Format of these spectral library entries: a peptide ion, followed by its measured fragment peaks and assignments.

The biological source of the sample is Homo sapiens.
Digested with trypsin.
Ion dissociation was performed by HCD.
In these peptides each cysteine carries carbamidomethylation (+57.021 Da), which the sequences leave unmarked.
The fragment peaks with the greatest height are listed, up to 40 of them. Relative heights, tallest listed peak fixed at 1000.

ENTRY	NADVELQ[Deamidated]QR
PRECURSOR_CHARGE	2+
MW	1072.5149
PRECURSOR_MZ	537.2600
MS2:
84.045 [134] immonium E-H2O
84.081 [59]
86.097 [1000] immonium L/I
87.056 [118] a1
88.040 [381] immonium D
101.071 [114] immonium Q
102.055 [94] immonium E
113.071 [63]
129.066 [51]
129.102 [59]
136.075 [73]
141.066 [127]
147.113 [71]
158.092 [438] a2
167.055 [49]
169.061 [96] b2-NH3
169.133 [47]
175.119 [139] y1
183.149 [100]
186.087 [375] b2
187.106 [65]
187.144 [50]
197.129 [82]
201.123 [72]
215.138 [87]
251.102 [48]
299.061 [153]
301.114 [105] b3
303.177 [47] y2
432.221 [57] y3
516.314 [54]
545.304 [130] y4
631.339 [132]
662.310 [109]
674.346 [191] y5
773.415 [152] y6
783.394 [51]
784.399 [90]
888.438 [186] y7
969.466 [65]
//
Estimated probability: 85%
Other possibilities: NADVELQQ[Deamidated]R [5%]